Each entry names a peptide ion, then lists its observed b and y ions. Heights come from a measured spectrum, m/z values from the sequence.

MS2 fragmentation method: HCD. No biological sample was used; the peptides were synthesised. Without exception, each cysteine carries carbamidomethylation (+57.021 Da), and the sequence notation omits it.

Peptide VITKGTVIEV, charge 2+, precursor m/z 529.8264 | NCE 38
1) 118.0863,999 (y1)
2) 213.1598,488 (b2)
3) 247.1288,139 (y2)
4) 314.2074,139 (b3)
5) 360.2129,46 (y3)
6) 442.3024,116 (b4)
7) 499.3239,325 (b5)
8) 600.3715,767 (b6)
9) 699.4399,720 (b7)
10) 745.4454,23 (y7)
11) 812.5240,116 (b8)
12) 846.4931,116 (y8)
13) 941.5666,23 (b9)

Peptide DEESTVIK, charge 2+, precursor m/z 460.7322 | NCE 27
1) 147.1128,180 (y1)
2) 245.0768,460 (b2)
3) 260.1969,170 (y2)
4) 359.2653,50 (y3)
5) 374.1194,50 (b3)
6) 460.3130,80 (y4)
7) 547.3450,430 (y5)
8) 661.2675,10 (b6)
9) 676.3876,999 (y6)
10) 805.4302,20 (y7)

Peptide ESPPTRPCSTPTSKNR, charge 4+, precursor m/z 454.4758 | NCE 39
1) 175.1190,280 (y1)
2) 209.1321,20 (y3(2+))
3) 217.0819,60 (b2)
4) 252.6481,40 (y4(2+))
5) 289.1619,140 (y2)
6) 303.1719,30 (y5(2+))
7) 351.6983,320 (y6(2+))
8) 417.2568,160 (y3)
9) 435.2227,70 (y11(3+))
10) 468.9053,20 (y12(3+))
11) 501.2562,160 (y13(3+))
12) 504.2889,569 (y4)
13) 533.6071,40 (y14(3+))
14) 574.2798,70 (y10(2+))
15) 605.3365,490 (y5)
16) 652.3304,60 (y11(2+))
17) 668.3362,20 (b6)
18) 702.3893,999 (y6)
19) 702.8542,300 (y12(2+))
20) 751.3806,839 (y13(2+))
21) 803.4370,40 (y7)
22) 890.4690,60 (y8)
23) 1050.4996,20 (y9)
24) 1147.5525,100 (y10)

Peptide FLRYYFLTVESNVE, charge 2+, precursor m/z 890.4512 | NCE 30
1) 148.0604,270 (y1)
2) 247.1288,769 (y2)
3) 261.1598,80 (b2)
4) 361.1718,120 (y3)
5) 417.2609,230 (b3)
6) 448.2038,140 (y4)
7) 502.2737,80 (b7(2+))
8) 552.7975,350 (b8(2+))
9) 577.2464,90 (y5)
10) 580.3242,150 (b4)
11) 602.3317,170 (b9(2+))
12) 666.8530,180 (b10(2+))
13) 676.3148,60 (y6)
14) 710.3690,80 (b11(2+))
15) 743.3875,460 (b5)
16) 777.3625,40 (y7)
17) 816.9247,410 (b13(2+))
18) 890.4465,719 (y8)
19) 1003.5400,999 (b7)
20) 1104.5876,949 (b8)
21) 1203.6561,799 (b9)
22) 1332.6987,669 (b10)
23) 1419.7307,180 (b11)
24) 1533.7737,380 (b12)

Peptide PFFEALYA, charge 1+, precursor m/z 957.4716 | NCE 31
1) 245.1284,759 (b2)
2) 253.1183,60 (y2)
3) 366.2024,10 (y3)
4) 392.1969,509 (b3)
5) 521.2394,669 (b4)
6) 592.2766,999 (b5)
7) 705.3607,300 (b6)
8) 868.4240,40 (b7)